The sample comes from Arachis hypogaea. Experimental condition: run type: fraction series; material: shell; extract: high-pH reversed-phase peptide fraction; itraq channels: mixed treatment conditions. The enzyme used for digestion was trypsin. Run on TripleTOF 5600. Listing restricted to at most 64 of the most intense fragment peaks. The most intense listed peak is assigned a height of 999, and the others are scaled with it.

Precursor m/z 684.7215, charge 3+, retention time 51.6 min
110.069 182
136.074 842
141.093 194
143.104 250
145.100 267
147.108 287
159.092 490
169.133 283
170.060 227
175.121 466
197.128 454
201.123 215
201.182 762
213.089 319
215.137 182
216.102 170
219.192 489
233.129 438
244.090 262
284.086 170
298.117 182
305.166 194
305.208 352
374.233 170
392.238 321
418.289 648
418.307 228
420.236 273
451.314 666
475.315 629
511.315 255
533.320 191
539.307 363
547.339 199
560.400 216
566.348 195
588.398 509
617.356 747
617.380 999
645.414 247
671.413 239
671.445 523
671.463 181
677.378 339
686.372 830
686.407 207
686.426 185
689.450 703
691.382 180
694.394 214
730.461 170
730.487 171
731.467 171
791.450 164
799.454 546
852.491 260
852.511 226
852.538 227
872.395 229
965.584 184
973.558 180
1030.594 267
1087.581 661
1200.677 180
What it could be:
- [iTRAQ8plex]-SFFIPYLWQDK[iTRAQ8plex] (prob. 99%)
Error: +4.1 ppm; Backbone bonds with an ion: 6 of 10; Protein: Mannosyltransferase (Ahy_A03g014772, A0A445DYV0); Location: 543-553; Taxon: Arachis hypogaea; Precursor neutral mass: 2051.143 Da; Residues the ladder does not order: P5-W8, Q9-D10
Ions assigned: 451.31 y(1), 694.39 y(3), 392.24 b(1), 539.31 b(2), 686.37 b(3), 799.45 b(4), 511.32 a(2), 136.07 imm. Y, 159.09 imm. W, 305.21 tag ion